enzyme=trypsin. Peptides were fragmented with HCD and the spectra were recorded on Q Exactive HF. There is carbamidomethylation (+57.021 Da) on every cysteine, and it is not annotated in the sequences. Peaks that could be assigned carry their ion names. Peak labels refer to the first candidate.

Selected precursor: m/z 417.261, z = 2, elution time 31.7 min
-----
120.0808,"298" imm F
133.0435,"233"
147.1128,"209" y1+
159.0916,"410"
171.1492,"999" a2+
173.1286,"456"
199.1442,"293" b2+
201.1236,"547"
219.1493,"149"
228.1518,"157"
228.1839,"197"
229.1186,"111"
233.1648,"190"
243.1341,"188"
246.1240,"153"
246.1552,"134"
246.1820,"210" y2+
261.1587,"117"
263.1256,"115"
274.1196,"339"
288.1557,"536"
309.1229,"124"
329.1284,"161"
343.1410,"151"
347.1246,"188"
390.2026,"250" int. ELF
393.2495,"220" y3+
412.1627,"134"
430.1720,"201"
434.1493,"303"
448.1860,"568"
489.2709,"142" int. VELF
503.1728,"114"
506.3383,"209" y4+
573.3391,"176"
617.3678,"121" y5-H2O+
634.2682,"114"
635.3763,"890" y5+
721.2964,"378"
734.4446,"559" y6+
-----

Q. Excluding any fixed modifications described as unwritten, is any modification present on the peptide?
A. Modifications to report: none.

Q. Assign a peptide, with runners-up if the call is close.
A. VVELFVK
Confidence: high, 99%
Other contenders: none in contention